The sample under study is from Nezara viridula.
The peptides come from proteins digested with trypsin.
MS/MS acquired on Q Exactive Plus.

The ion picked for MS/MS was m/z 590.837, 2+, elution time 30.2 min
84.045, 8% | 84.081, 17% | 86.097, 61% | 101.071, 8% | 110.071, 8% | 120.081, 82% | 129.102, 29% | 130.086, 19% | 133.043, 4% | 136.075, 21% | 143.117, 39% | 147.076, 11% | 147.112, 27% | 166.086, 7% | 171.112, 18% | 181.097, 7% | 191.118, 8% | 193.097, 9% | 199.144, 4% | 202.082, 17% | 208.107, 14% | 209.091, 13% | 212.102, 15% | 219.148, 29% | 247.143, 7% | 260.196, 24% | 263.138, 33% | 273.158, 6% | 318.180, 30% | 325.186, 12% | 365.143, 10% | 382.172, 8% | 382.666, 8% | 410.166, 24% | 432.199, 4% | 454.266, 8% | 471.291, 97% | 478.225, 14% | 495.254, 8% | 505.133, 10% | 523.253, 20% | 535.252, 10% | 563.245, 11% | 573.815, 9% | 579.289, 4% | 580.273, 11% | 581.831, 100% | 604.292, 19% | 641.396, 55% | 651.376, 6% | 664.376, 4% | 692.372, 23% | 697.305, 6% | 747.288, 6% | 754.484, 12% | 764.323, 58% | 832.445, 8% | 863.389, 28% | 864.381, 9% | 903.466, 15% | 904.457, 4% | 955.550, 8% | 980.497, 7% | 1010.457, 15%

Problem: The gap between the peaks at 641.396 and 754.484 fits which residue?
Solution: It works out to 113.088, which fits leucine or isoleucine (L/I) (residue mass 113.084).

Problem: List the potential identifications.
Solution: QPSNIGIPNLK
How sure: 99%

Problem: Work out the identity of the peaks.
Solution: y1+ (147.112), y2+ (260.196), y4+ (471.291), y6+ (641.396), y7+ (754.484), y9+ (955.550), y1-H2O+ (129.102), y1-NH3+ (130.086), y4-NH3+ (454.266), b2-H2O+ (208.107), b2-NH3+ (209.091), b4-NH3+ (410.166), b5-NH3+ (523.253), b6-H2O+ (579.289), b6-NH3+ (580.273), b7-H2O+ (692.372), b9-H2O+ (903.466), b9-NH3+ (904.457), a1+ (101.071), precursor-H2O++ (581.831), int IG-CO (143.117), int IG (171.112), int SN (202.082), int PN (212.102), int IPN (325.186), Imm-Q-NH3 (84.045), Imm-K-NH3 (84.081), Imm-L/I (86.097)